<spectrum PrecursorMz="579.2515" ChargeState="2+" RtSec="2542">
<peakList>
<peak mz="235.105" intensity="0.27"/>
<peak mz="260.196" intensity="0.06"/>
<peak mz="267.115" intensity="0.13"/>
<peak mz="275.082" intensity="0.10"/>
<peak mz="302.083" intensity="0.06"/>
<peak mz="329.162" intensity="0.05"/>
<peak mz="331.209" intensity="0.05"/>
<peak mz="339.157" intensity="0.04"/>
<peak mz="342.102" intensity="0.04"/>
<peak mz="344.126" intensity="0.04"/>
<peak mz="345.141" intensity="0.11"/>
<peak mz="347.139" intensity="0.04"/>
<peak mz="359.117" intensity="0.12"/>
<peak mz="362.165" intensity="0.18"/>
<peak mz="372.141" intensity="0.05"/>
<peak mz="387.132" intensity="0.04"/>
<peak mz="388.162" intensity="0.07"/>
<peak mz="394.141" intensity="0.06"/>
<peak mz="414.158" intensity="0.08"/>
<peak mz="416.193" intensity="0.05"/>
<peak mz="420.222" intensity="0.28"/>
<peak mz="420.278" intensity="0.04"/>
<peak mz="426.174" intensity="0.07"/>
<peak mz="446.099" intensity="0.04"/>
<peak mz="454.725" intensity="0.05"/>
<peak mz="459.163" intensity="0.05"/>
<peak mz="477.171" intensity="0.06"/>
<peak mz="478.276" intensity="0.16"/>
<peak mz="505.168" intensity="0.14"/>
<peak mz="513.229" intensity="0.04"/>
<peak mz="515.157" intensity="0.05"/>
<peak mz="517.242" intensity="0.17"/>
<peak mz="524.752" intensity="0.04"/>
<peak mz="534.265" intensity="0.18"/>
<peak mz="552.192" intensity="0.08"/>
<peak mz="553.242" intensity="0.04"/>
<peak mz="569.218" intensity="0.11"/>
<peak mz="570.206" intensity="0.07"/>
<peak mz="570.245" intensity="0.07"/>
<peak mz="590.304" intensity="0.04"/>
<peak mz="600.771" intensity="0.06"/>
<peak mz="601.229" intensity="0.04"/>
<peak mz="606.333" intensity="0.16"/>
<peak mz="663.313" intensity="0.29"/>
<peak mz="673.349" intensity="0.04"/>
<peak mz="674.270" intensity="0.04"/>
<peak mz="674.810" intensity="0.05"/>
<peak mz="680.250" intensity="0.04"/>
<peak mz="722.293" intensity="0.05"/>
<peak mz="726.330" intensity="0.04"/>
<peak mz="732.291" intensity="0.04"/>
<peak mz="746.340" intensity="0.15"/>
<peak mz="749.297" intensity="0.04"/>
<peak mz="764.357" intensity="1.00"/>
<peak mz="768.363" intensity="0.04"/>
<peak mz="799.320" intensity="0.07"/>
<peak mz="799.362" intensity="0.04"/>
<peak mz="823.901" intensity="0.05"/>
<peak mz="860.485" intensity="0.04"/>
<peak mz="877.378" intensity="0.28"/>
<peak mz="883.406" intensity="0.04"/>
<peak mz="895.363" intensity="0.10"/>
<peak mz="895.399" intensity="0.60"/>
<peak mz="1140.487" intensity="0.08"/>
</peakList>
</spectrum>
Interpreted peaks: 260.196 [y(2) +LK], 420.222 [y(3) +C[Carbamidomethyl]], 534.265 [y(4) +N], 663.313 [y(5) +E], 764.357 [y(6) +T], 895.399 [y(7) +M], 394.141 [b(3) +DFM], 517.242 [y(4)-NH3], 746.340 [y(6)-H2O], 877.378 [y(7)-H2O], 513.229 [y(8)-NH3^2+], 477.171 [b(4)-H2O], 235.105 [a(2)], 570.245 [parent-H2O^2+], 345.141 [int. TEN], 388.162 [int. NC[Carbamidomethyl]L], 505.168 [int. TENC[Carbamidomethyl]]
What it could be:
#1 DFMTENC[Carbamidomethyl]LK - almost certain
Modified residues: carbamidomethylation on C7
Chemical formula: C48H76N12O17S2
Calculated monoisotopic mass: 1156.4893 Da
Error: -0.7 ppm
Matched intensity: 56%
Bond coverage: 6 of 8
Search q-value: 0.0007
Protein: Alpha-2-macroglobulin (LOC113115116, A0A6P6QYB1)

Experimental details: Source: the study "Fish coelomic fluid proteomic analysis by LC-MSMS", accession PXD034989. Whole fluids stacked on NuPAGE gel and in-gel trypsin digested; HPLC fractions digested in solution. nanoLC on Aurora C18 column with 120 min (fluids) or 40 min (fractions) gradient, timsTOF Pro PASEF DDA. The sample was digested using trypsin. Instrument: timsTOF Pro.